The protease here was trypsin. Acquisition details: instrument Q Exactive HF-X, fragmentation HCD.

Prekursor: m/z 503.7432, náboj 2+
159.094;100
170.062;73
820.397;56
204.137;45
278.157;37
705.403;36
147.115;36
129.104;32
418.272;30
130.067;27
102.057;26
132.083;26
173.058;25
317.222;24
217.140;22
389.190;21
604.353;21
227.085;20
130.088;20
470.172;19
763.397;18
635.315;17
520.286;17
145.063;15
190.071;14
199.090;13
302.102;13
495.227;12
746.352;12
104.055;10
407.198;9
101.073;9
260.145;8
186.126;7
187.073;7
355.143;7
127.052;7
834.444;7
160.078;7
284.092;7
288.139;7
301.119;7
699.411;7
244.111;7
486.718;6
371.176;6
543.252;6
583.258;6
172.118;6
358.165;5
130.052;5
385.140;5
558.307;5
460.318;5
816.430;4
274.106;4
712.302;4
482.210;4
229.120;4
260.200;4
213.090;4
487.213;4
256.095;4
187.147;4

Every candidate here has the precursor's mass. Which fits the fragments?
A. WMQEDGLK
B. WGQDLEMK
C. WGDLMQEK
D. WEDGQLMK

WGQDLEMK, listed as B. b and y ions matched: 4 for A, 7 for B, 3 for C and 3 for D.

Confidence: high
Assignments:
- 101.073: Imm-Q
- 102.057: Imm-E
- 104.055: Imm-M
- 129.104: y1-H2O
- 130.088: y1-NH3
- 147.115: y1
- 159.094: Imm-W
- 244.111: b2
- 260.145: y2-H2O
- 278.157: y2
- 301.119: internal-GQD
- 355.143: b3-NH3
- 358.165: internal-DLE
- 389.190: y3-H2O
- 407.198: y3
- 470.172: b4-NH3
- 495.227: prec-NH3^2+
- 520.286: y4
- 583.258: b5-NH3
- 635.315: y5
- 712.302: b6-NH3
- 746.352: y6-NH3
- 820.397: y7